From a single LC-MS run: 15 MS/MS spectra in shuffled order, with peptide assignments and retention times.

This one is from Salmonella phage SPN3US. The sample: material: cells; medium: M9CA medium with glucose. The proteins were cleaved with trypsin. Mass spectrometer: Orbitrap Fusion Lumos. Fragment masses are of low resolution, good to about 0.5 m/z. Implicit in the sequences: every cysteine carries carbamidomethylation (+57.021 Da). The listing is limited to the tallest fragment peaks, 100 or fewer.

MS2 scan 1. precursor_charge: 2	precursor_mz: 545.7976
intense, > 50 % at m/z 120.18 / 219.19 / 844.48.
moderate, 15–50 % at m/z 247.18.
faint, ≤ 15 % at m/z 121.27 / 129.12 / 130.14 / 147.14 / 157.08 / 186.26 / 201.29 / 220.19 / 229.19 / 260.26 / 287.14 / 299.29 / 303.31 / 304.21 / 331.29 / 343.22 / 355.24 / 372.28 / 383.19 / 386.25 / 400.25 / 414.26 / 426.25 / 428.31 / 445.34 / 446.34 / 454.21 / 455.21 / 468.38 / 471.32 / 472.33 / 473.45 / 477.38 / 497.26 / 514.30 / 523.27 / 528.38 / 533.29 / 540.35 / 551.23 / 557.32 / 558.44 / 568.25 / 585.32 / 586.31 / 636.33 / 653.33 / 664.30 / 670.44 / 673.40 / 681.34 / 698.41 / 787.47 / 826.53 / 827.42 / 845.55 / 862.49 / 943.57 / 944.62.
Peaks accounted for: 147.14: y1 +K | 260.26: y2 +L | 331.29: y3 +A | 445.34: y4 +N | 558.44: y5 +I | 673.40: y6 +D | 787.47: y7 +N | 844.48: y8 +G | 943.57: y9 +V | 472.33: y9++ | 247.18: b2 +FV | 304.21: b3 +G | 129.12: y1-H2O | 428.31: y4-NH3 | 827.42: y8-NH3 | 287.14: b3-NH3 | 400.25: b4-H2O | 219.19: a2 | 446.34: y4 isotope | 845.55: y8 isotope
Candidate: FVGNDINALK
P(correct): 0.99
RT: 49.2 min

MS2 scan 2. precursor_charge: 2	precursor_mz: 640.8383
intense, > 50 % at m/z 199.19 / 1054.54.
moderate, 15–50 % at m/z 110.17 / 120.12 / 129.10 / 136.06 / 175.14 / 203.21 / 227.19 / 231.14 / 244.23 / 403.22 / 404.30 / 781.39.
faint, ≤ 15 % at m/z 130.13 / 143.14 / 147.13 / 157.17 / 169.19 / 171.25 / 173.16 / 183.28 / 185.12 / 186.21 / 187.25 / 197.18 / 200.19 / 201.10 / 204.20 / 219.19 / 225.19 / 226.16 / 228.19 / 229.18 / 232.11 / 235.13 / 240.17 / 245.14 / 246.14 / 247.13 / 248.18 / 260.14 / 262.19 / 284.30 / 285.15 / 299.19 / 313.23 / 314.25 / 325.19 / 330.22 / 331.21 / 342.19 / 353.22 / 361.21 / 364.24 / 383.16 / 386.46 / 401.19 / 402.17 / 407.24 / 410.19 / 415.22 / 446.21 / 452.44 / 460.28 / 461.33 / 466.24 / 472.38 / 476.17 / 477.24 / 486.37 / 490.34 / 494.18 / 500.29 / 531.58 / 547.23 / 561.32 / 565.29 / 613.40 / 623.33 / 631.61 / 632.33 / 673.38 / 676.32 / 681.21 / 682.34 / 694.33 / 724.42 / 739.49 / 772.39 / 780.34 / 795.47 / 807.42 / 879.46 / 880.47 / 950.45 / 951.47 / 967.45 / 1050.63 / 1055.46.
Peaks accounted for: 147.13: y1 +K | 248.18: y2 +T | 361.21: y3 +L | 490.34: y4 +E | 561.32: y5 +A | 724.42: y6 +Y | 795.47: y7 +A | 967.45: y9 +GD | 1054.54: y10 +S | 227.19: b2 +II | 314.25: b3 +S | 486.37: b5 +GD | 129.10: y1-H2O | 231.14: y2-NH3 | 472.38: y4-H2O | 950.45: y9-NH3 | 353.22: b4-H2O | 199.19: a2 | 136.06: Y immonium | 1055.46: y10 isotope
Candidate: IISGDAYAELTK
P(correct): 0.99
RT: 56.8 min

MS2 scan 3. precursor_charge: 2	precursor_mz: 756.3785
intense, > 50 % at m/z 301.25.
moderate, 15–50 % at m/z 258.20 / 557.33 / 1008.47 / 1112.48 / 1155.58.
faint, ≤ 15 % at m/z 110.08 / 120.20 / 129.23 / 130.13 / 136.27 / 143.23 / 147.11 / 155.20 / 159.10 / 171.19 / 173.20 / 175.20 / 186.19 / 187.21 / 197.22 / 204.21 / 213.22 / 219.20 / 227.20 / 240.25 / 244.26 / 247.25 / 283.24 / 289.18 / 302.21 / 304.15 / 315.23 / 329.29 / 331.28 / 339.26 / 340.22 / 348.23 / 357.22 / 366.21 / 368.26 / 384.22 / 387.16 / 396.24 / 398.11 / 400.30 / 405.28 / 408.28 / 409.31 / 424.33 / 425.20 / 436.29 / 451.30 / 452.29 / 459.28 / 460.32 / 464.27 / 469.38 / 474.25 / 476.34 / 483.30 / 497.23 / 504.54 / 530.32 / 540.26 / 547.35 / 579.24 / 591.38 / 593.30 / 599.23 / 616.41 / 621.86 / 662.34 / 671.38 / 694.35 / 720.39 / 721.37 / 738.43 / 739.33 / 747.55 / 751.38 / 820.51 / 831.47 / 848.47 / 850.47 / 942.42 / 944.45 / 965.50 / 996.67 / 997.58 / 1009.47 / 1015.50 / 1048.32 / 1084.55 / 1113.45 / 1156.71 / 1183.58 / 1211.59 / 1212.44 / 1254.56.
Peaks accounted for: 147.11: y1 +K | 204.21: y2 +G | 301.25: y3 +P | 400.30: y4 +V | 547.35: y5 +F | 171.19: b2 +GL | 464.27: b5 +VGH | 579.24: b6 +D | 694.35: b7 +D | 751.38: b8 +G | 850.47: b9 +V | 965.50: b10 +D | 1112.48: b11 +F | 1211.59: b12 +V | 129.23: y1-H2O | 186.19: y2-H2O | 283.24: y3-H2O | 530.32: y5-NH3 | 143.23: a2 | 436.29: a5 | 1084.55: a11 | 1183.58: a12 | 747.55: precursor-H2O++ | 110.08: H immonium | 120.20: F immonium | 1113.45: b11 isotope | 1212.44: b12 isotope
Candidate: GLVGHDDGVDFVPGK
P(correct): 0.99
RT: 58.7 min

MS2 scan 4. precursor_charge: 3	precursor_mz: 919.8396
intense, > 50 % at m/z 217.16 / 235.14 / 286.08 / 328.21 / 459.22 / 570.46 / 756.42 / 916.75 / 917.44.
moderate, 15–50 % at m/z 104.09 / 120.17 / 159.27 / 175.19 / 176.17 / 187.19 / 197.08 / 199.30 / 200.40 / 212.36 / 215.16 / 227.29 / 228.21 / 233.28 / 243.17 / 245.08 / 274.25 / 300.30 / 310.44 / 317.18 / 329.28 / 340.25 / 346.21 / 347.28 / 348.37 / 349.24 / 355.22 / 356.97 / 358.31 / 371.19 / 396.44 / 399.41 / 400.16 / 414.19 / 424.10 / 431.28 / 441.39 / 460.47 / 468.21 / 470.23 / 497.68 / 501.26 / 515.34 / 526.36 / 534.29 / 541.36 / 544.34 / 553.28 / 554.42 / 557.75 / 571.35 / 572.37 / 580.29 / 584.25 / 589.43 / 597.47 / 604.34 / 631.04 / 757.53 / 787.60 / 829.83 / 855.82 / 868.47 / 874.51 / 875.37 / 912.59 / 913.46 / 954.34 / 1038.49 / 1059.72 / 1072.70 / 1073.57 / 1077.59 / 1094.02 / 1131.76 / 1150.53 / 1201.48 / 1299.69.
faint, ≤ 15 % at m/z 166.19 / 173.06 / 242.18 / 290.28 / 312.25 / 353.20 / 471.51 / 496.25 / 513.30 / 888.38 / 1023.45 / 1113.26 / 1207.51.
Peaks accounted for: 175.19: y1 +R | 274.25: y2 +V | 570.46: y5 +PAQ | 756.42: y6 +W | 912.59: y8 +GV | 1072.70: y9 +C | 1299.69: y11 +VQ | 916.75: y16++ | 1094.02: y19++ +LQL | 215.16: b2 +LT | 346.21: b3 +M | 459.22: b4 +L | 328.21: b3-H2O | 187.19: a2 | 431.28: a4 | 104.09: M immonium | 571.35: y5 isotope | 757.53: y6 isotope | 913.46: y8 isotope
Candidate: LTMLLLQLPHIGQVQCGVWPAQVR
P(correct): 0.99
RT: 103.7 min

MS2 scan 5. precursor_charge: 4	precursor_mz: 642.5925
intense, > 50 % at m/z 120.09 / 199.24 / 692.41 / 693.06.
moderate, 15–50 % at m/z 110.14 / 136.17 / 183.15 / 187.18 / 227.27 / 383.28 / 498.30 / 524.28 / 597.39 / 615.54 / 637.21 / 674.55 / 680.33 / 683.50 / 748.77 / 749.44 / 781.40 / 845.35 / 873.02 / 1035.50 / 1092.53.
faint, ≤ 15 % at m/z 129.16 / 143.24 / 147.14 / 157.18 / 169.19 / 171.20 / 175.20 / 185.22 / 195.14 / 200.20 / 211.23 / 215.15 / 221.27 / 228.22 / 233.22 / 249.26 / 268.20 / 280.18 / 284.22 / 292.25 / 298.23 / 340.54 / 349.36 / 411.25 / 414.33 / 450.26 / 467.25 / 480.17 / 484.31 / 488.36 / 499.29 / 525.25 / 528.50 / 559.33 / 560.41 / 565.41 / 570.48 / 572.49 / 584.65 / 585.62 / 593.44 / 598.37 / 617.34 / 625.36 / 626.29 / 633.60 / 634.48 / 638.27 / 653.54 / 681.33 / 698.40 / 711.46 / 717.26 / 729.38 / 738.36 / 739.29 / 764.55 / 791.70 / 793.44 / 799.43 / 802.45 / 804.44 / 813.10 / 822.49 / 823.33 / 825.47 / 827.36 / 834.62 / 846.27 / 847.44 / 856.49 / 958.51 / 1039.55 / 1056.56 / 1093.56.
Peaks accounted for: 175.20: y1 +R | 467.25: y3 +YE | 524.28: y4 +G | 637.21: y5 +L | 738.36: y6 +T | 825.47: y7 +S | 1035.50: y9 +PL | 1092.53: y10 +G | 692.41: y13++ +PGH | 822.49: y15++ +FI | 873.02: y16++ +T | 227.27: b2 +LL | 199.24: a2 | 615.54: y17+++ or y11++ | 748.77: y14++ or y21+++ | 110.14: H immonium | 120.09: F immonium | 136.17: Y immonium | 525.25: y4 isotope | 1093.56: y10 isotope
Candidate: LLPLGDDVTFIPGHGPLSTLGYER
P(correct): 0.99
RT: 94.3 min

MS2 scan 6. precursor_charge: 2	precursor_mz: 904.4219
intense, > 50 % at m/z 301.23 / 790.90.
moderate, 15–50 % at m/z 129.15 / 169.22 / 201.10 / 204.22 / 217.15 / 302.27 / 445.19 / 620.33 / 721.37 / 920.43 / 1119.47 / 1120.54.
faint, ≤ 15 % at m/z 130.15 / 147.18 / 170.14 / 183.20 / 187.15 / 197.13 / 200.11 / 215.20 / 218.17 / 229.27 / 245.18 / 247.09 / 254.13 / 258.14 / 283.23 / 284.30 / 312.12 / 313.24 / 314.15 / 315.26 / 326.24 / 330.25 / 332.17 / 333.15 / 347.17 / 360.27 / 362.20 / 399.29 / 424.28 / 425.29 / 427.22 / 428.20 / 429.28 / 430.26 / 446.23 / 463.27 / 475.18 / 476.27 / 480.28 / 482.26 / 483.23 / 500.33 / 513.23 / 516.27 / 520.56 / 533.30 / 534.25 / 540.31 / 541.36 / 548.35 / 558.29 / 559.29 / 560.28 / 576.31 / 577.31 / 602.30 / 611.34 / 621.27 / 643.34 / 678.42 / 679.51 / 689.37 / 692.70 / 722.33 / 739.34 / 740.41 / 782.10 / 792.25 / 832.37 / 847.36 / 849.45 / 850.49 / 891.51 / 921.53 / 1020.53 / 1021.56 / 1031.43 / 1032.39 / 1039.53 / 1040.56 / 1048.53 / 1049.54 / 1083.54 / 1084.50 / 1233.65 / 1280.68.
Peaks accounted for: 147.18: y1 +K | 347.17: y3 +AE | 476.27: y4 +E | 533.30: y5 +G | 620.33: y6 +S | 721.37: y7 +T | 849.45: y8 +Q | 920.43: y9 +A | 1048.53: y10 +Q | 1119.47: y11 +A | 245.18: b2 +LM | 360.27: b3 +D | 475.18: b4 +D | 576.31: b5 +T | 689.37: b6 +I | 129.15: y1-H2O | 258.14: y2-H2O | 330.25: y3-NH3 | 602.30: y6-H2O | 832.37: y8-NH3 | 1031.43: y10-NH3 | 558.29: b5-H2O | 217.15: a2 | 332.17: a3 | 548.35: a5 | 534.25: y5 isotope | 577.31: b5 isotope | 921.53: y9 isotope
Candidate: LMDDTIAQAQTSGEAEK
P(correct): 0.99
RT: 47.8 min

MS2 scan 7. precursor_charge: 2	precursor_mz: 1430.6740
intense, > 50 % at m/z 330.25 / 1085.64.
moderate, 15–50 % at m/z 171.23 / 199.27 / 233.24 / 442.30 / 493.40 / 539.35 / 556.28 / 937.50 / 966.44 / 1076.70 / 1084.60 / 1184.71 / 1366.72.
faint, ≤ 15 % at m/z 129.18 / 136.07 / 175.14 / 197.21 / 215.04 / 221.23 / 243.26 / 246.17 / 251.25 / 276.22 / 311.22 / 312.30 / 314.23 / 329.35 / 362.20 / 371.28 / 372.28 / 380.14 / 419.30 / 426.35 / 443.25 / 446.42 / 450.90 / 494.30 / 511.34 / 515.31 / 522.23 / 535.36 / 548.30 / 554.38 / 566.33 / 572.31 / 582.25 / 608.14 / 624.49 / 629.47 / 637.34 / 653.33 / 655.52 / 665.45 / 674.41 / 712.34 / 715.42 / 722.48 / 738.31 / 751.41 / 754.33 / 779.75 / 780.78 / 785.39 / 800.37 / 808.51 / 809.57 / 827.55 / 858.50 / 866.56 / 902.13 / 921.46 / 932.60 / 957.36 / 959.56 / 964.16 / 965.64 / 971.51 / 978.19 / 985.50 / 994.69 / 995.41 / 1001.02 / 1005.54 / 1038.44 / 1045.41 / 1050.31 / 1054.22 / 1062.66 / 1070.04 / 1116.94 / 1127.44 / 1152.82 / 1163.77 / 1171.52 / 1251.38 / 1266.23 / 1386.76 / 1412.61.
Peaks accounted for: 233.24: y2 +TL | 330.25: y3 +P | 493.40: y4 +Y | 1366.72: y25++ | 329.35: b3 +KAE | 442.30: b4 +L | 556.28: b5 +N | 653.33: b6 +P | 937.50: b8 +QR | 1163.77: b10 +PE | 902.13: b17++ | 966.44: b18++ +E | 1076.70: b20++ +GY | 1184.71: b22++ +TD | 1266.23: b23++ +Y | 215.04: y2-H2O | 311.22: b3-H2O | 539.35: b5-NH3 | 136.07: Y immonium | 443.25: b4 isotope | 494.30: y4 isotope
Candidate: KAELNPQRPESFYGGGAEGYTDYPTL
P(correct): 0.99
RT: 69.7 min

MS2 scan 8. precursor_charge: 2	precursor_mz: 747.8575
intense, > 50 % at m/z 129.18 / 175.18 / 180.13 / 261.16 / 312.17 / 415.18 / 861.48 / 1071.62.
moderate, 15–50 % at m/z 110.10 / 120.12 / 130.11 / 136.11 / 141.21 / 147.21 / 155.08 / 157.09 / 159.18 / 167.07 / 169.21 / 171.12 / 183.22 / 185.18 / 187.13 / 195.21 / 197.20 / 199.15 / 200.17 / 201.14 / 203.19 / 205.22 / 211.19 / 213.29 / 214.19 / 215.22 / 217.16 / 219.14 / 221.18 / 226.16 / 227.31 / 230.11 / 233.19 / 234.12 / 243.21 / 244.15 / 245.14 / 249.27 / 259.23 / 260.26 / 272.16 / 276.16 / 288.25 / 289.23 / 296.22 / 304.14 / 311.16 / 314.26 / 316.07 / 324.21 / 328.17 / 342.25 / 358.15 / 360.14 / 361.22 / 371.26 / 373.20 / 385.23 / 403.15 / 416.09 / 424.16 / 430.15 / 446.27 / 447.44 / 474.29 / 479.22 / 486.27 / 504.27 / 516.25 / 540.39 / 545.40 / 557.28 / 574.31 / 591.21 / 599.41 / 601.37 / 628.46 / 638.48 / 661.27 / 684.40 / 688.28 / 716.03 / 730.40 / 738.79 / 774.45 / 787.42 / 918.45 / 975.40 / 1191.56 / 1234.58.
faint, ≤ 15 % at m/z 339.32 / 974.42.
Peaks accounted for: 147.21: y1 +K | 261.16: y3 +GG | 358.15: y4 +P | 415.18: y5 +G | 486.27: y6 +A | 557.28: y7 +A | 688.28: y8 +M | 787.42: y9 +V | 918.45: y10 +M | 975.40: y11 +G | 1191.56: y13 +SE | 205.22: b2 +FG | 304.14: b3 +V | 1234.58: b13 | 373.20: b4-H2O | 276.16: a3 | 187.13: b2-H2O or y2-NH3 | 738.79: precursor-H2O++ | 416.09: y5 isotope
Candidate: FGVSEGMVMAAGPGGK
P(correct): 0.99
RT: 65.5 min

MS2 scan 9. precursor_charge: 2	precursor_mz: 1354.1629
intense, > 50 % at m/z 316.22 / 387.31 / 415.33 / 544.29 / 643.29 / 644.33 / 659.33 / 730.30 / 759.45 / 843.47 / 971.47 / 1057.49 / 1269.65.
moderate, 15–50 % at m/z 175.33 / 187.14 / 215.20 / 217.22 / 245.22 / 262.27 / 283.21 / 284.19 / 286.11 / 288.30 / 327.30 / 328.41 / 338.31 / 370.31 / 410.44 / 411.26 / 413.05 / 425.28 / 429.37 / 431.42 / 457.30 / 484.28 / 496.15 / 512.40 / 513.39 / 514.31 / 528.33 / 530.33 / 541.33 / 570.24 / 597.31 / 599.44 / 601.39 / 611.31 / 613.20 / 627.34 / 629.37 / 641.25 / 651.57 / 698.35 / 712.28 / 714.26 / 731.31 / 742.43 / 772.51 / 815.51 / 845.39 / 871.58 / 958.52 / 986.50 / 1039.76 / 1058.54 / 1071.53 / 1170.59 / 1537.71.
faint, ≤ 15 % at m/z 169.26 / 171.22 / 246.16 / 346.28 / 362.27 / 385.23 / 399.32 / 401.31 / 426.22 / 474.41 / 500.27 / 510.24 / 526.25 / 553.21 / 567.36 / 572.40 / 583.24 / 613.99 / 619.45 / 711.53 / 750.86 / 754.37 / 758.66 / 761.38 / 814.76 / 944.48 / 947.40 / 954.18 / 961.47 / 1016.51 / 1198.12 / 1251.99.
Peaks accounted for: 288.30: y2 +IR | 387.31: y3 +V | 644.33: y5 +QE | 759.45: y6 +D | 971.47: y8 +PD | 1269.65: y11 +PSN | 1537.71: y14 +PGN | 215.20: b2 +DV | 425.28: b4 +LP | 572.40: b5 +F | 643.29: b6 +A | 742.43: b7 +V | 871.58: b8 +E | 986.50: b9 +D | 1057.49: b10 +A | 1170.59: b11 +I | 627.34: y5-NH3 | 187.14: a2 | 544.29: a5 | 843.47: a8 | 958.52: a9 | 1058.54: b10 isotope
Candidate: DVLPFAVEDAIPGNPSNPDDQEVIR
P(correct): 0.99
RT: 89.3 min

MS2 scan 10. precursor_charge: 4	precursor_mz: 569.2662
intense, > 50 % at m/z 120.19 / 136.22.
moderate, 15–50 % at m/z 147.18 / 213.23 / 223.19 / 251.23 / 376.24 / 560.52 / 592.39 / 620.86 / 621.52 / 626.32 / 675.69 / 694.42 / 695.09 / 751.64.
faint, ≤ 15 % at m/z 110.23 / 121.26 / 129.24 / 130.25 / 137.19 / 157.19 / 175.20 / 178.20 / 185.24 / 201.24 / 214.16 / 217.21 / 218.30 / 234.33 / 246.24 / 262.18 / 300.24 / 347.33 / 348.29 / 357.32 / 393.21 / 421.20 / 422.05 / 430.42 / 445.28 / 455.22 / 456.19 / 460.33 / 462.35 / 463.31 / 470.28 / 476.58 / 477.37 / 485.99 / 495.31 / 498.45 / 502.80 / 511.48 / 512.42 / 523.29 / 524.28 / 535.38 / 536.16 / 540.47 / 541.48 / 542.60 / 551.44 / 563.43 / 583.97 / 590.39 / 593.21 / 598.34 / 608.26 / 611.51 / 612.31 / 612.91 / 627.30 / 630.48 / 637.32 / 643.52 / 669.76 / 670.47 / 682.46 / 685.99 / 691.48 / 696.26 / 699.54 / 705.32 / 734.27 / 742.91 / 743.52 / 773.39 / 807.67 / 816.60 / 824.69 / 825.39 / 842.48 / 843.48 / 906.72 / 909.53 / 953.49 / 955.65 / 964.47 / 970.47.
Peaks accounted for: 147.18: y1 +K | 246.24: y2 +V | 347.33: y3 +T | 462.35: y4 +D | 590.39: y5 +K | 842.48: y7 +HD | 970.47: y8 +Q | 535.38: y9++ +V | 592.39: y10++ +N | 620.86: y11++ +G | 694.42: y12++ +F | 751.64: y13++ +N | 906.72: y15++ +YF | 675.69: y17+++ +PD | 251.23: b2 +YS | 626.32: b5 +PDY | 773.39: b6 +F | 129.24: y1-H2O | 953.49: y8-NH3 | 608.26: b5-H2O | 223.19: a2 | 598.34: a5 | 463.31: b4 or y12+++ | 825.39: y14++ or y7-NH3 | 110.23: H immonium | 120.19: F immonium | 136.22: Y immonium | 627.30: b5 isotope | 843.48: y7 isotope
Candidate: YSPDYFNFGNVQHDKDTVK
P(correct): 0.99
RT: 58.5 min

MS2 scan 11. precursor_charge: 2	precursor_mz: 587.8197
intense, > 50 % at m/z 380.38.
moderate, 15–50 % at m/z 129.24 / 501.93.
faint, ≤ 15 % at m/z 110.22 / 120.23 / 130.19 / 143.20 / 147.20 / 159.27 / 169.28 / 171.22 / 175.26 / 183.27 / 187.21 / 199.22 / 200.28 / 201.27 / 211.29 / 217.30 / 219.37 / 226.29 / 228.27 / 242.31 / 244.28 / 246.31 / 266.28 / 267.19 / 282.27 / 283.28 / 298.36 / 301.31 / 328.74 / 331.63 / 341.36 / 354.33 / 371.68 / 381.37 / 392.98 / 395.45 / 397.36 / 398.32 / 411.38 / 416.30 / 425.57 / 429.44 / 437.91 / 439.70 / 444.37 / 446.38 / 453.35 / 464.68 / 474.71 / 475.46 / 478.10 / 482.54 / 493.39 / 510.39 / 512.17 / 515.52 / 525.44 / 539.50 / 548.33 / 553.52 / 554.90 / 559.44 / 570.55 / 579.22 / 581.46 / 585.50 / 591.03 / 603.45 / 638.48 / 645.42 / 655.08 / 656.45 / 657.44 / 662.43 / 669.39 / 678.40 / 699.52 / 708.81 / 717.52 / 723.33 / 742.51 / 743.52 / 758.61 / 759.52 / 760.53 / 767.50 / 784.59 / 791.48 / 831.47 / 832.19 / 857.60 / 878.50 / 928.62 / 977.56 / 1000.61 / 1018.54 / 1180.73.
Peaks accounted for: 175.26: y1 +R | 759.52: y6 | 380.38: y6++ | 437.91: y7++ +D | 501.93: y8++ +K | 301.31: b3 +GDK | 416.30: b4 +D | 1000.61: b9 | 742.51: y6-NH3 | 398.32: b4-H2O | 743.52: y6-NH3 isotope | 760.53: y6 isotope
Candidate: GDKDPFALRR
P(correct): 0.99
RT: 39.1 min

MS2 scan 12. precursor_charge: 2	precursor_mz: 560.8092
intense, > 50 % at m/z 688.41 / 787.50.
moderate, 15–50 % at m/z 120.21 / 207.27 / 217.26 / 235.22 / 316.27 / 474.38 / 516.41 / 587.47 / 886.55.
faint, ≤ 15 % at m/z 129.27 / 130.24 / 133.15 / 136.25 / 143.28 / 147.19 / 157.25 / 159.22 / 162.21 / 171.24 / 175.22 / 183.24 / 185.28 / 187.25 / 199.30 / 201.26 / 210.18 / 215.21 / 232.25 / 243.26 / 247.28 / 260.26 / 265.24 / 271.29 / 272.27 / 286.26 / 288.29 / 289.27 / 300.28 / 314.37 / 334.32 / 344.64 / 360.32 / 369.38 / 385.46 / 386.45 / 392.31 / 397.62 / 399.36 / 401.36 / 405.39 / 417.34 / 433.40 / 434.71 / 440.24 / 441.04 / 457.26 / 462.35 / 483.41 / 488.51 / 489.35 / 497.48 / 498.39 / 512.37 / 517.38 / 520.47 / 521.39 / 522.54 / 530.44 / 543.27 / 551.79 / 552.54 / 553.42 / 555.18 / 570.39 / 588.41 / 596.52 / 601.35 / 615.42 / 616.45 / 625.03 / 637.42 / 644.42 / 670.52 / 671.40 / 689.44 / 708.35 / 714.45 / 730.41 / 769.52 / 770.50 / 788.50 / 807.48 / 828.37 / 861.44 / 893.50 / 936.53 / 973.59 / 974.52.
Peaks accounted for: 175.22: y1 +R | 232.25: y2 +G | 360.32: y3 +Q | 474.38: y4 +N | 587.47: y5 +L | 688.41: y6 +T | 787.50: y7 +V | 886.55: y8 +V | 973.59: y9 +S | 235.22: b2 +FS | 334.32: b3 +V | 433.40: b4 +V | 215.21: y2-NH3 | 570.39: y5-NH3 | 769.52: y7-H2O | 217.26: b2-H2O | 316.27: b3-H2O | 516.41: b5-H2O | 207.27: a2 | 405.39: a4 | 517.38: b5-H2O isotope | 588.41: y5 isotope | 689.44: y6 isotope | 788.50: y7 isotope | 974.52: y9 isotope
Candidate: FSVVTLNQGR
P(correct): 0.99
RT: 56.3 min

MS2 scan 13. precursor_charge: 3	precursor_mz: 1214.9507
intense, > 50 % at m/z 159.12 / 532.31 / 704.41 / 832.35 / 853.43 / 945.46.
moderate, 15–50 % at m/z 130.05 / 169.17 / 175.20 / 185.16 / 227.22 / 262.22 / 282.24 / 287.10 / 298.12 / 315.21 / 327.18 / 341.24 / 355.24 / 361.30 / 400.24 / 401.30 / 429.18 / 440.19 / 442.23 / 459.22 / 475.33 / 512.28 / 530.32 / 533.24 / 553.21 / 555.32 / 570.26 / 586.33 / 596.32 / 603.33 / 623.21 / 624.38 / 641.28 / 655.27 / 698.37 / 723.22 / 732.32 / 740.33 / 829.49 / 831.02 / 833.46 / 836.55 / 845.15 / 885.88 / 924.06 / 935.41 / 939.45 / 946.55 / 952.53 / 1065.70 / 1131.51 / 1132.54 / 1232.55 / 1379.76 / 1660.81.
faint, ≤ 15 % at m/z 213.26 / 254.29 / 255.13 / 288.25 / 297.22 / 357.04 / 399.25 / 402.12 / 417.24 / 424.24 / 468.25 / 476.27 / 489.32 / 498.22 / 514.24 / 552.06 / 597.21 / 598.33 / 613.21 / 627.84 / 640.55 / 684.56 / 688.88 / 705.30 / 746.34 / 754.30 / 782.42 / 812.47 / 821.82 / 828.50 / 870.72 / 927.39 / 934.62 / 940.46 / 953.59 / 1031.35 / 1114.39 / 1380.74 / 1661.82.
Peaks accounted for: 175.20: y1 +R | 262.22: y2 +S | 361.30: y3 +V | 475.33: y4 +N | 532.31: y5 +G | 603.33: y6 +A | 704.41: y7 +T | 832.35: y8 +Q | 945.46: y9 +L | 1131.51: y10 +W | 1379.76: y12 +FT | 1660.81: y15 +PAI | 831.02: y15++ | 924.06: y16++ +W | 213.26: b2 +VL | 782.42: b7 | 853.43: b8 +A | 952.53: b9 +V | 1065.70: b10 +I | 586.33: y6-NH3 | 934.62: b9-H2O | 185.16: a2 | 282.24: a3 | 1232.55: y21++ or y11 | 159.12: W immonium | 476.27: y4 isotope | 533.24: y5 isotope | 705.30: y7 isotope | 833.46: y8 isotope | 946.55: y9 isotope | 953.59: b9 isotope | 1132.54: y10 isotope | 1380.74: y12 isotope | 1661.82: y15 isotope
Candidate: VLPENTQAVINESSWQWPAIFTWLQTAGNVSR
P(correct): 0.99
RT: 126.2 min

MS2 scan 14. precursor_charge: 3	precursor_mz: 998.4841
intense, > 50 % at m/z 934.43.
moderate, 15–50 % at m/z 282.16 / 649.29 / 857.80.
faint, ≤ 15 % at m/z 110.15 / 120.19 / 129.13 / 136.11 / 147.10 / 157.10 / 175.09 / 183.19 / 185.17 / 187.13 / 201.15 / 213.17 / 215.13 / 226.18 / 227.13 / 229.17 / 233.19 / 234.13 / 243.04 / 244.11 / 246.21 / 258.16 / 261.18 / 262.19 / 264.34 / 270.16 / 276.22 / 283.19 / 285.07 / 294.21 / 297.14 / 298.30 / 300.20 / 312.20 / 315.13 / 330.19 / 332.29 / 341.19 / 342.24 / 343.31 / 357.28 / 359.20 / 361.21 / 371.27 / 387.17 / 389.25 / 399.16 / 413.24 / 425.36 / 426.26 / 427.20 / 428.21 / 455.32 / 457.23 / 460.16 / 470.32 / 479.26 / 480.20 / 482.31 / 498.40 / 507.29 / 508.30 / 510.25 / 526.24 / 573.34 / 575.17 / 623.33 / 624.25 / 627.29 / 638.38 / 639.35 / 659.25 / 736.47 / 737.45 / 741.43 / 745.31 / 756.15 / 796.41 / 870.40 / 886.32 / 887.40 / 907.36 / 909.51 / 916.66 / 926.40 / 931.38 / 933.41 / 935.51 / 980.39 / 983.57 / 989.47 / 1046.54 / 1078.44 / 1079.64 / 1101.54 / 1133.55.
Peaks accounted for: 175.09: y1 +R | 276.22: y2 +T | 649.29: y5 +PFE | 796.41: y6 +F | 909.51: y7 +L | 1046.54: y8 +H | 1133.55: y19++ | 270.16: b3 +GVL | 399.16: b4 +E | 627.29: b6 +VE | 258.16: y2-H2O | 387.17: y3-H2O | 129.13: a2
Candidate: GVLEVETPCM[Oxidation]SQATVTDIHLFPFETR
P(correct): 0.99
RT: 90.1 min

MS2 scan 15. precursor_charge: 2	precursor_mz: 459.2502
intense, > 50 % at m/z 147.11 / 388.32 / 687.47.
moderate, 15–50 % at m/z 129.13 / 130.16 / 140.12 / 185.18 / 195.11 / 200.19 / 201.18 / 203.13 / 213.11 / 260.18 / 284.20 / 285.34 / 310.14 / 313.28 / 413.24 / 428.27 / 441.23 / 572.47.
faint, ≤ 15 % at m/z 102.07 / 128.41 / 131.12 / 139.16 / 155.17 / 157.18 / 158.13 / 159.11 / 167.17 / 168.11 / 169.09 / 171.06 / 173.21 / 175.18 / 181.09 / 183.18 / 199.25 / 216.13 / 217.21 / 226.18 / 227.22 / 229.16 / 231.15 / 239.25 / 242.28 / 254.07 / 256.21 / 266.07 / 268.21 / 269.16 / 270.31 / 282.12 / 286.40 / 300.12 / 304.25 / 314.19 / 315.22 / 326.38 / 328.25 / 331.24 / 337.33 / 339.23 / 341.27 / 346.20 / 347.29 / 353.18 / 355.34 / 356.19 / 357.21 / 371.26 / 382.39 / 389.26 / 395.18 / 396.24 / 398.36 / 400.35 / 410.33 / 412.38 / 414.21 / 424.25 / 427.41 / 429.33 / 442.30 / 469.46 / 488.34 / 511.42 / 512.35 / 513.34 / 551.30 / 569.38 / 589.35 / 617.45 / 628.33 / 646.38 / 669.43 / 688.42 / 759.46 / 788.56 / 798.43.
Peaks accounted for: 147.11: y1 +K | 260.18: y2 +I | 331.24: y3 +A | 388.32: y4 +G | 195.11: y4++ | 572.47: y6 +LA | 687.47: y7 +D | 788.56: y8 +T | 231.15: b2 +ET | 346.20: b3 +D | 129.13: y1-H2O | 242.28: y2-H2O | 313.28: y3-H2O | 371.26: y4-NH3 | 669.43: y7-H2O | 213.11: b2-H2O | 441.23: b4-H2O | 512.35: b5-H2O | 569.38: b6-H2O | 102.07: a1 | 203.13: a2 | 389.26: y4 isotope | 513.34: b5-H2O isotope | 688.42: y7 isotope
Candidate: ETDLAGAIK
P(correct): 0.99
RT: 39.7 min